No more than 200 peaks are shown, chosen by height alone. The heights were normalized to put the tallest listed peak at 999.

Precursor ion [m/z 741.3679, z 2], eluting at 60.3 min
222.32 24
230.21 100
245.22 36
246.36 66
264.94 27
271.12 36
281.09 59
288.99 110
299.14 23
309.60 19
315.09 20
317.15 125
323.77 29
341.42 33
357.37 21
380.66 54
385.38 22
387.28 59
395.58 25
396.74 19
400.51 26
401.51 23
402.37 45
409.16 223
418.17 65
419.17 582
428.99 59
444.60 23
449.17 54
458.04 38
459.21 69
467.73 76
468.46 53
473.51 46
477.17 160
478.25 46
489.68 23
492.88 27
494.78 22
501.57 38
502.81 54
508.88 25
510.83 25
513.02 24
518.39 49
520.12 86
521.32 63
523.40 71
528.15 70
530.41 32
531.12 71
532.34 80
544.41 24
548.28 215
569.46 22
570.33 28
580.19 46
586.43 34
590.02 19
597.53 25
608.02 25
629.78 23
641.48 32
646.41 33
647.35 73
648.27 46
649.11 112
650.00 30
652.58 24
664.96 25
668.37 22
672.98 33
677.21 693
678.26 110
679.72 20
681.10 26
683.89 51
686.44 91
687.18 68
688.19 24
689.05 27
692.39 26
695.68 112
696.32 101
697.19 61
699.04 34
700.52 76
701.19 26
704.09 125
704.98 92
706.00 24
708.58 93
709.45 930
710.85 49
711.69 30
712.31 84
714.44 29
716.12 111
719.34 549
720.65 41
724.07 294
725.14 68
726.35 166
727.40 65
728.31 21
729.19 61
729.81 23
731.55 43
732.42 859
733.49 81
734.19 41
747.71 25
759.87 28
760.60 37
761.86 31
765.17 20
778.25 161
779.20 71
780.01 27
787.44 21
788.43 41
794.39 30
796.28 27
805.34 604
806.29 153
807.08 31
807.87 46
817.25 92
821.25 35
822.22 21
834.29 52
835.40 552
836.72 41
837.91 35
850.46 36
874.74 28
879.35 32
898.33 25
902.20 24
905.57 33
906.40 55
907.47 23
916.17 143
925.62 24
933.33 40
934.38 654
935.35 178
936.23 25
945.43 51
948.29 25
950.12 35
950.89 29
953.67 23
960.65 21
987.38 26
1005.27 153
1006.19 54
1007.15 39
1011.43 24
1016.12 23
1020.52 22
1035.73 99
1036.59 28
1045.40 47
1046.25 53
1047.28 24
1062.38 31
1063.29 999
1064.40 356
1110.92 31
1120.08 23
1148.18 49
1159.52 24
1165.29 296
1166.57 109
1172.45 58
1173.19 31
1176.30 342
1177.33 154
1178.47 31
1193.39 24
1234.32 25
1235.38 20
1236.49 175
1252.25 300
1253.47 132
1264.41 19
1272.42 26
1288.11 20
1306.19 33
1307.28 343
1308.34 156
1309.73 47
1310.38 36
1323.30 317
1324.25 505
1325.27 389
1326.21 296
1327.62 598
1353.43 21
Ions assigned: 419.17 -> y3 +LMR | 647.35 -> y5 +VE | 704.09 -> y6 +G | 805.34 -> y7 +T | 934.38 -> y8 +E | 1005.27 -> y9 +A | 1165.29 -> y10 +C(cam) | 317.15 -> b1 +(tmt)-S | 477.17 -> b2 +C(cam) | 677.21 -> b4 +AE | 778.25 -> b5 +T | 835.40 -> b6 +G | 1063.29 -> b8 +VE | 1176.30 -> b9 +L | 817.25 -> b6-H2O | 1045.40 -> b8-H2O | 449.17 -> a2 | 520.12 -> a3 | 649.11 -> a4 | 288.99 -> a1 or y2-NH3 | 548.28 -> y4 or b3 | 732.42 -> precursor-H2O++ | 478.25 -> b2 13C | 678.26 -> b4 13C | 779.20 -> b5 13C | 806.29 -> y7 13C | 935.35 -> y8 13C | 1006.19 -> y9 13C | 1064.40 -> b8 13C | 1177.33 -> b9 13C
Rank 1: (tmt)-SC(cam)AETGVELMR
How sure: 0.99
Alternative assignments: nothing close
Mods: a TMT 6/10/11-plex tag on the N-terminus and carbamidomethylation on C2
Chemical formula: C57[13C]4H105N16[15N]O21S2
Error: -0.3 ppm
Explained intensity: 41%
Bonds covered: 8 of 10
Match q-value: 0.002
Neutral mass: 1480.721 Da
Order taken from the database: V7-E8, M10-R11

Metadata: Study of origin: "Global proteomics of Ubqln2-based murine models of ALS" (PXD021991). Species listed for the study: Homo sapiens and Mus musculus. Experimental condition: material: hippocampus; tmt channels: Ubqln2 knockout and wild type littermates mixed; method: TMT10-plex SPS-MS3, Orbitrap Fusion; fraction: 9. The protease here was trypsin. The method of fragmentation was CID. Low-resolution MS/MS; allow 0.5 m/z on fragment masses.